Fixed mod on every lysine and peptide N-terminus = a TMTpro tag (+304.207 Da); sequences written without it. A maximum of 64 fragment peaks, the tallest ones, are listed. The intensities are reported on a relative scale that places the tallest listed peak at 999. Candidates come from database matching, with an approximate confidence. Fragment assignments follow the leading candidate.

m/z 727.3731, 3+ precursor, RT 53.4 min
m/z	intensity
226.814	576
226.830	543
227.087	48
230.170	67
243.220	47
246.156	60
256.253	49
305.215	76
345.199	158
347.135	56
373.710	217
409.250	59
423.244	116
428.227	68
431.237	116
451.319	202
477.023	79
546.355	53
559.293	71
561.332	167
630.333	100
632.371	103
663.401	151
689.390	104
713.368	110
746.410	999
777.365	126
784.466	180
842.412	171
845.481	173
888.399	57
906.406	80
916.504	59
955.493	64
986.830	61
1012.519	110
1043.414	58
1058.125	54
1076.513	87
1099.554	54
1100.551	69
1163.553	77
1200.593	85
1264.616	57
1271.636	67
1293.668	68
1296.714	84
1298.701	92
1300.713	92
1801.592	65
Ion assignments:
ion	m/z
y2	246.156
y4	431.237
y5	559.293
y6	630.333
y7	777.365
y8	906.406
y10	1076.513
y11	1163.553
b3	561.332
b4	632.371
b5	689.390
b6	746.410
b7	845.481
y7-CH4SO	713.368
y8-CH4SO	842.412
y8-H2O	888.399
y9-CH4SO	955.493
y10-CH4SO	1012.519
y11-CH4SO	1099.554
y12-CH4SO	1200.593
y13-CH4SO	1271.636
whole tag	305.215
y11-CH4SO isotope	1100.551
Best match: AANAGGVATSGLEM[+15.9949]AQNAAR (0.99)
Elemental formula: C82[13C]7H151N27[15N]2O32S | Monoisotopic mass: 2179.0976 Da | Matched intensity: 48% | Bonds covered: 13 of 19 | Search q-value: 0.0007 | Observed mass: 2179.097 Da

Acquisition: Protein digestion was performed with trypsin. The measurements were made on Orbitrap Fusion Lumos.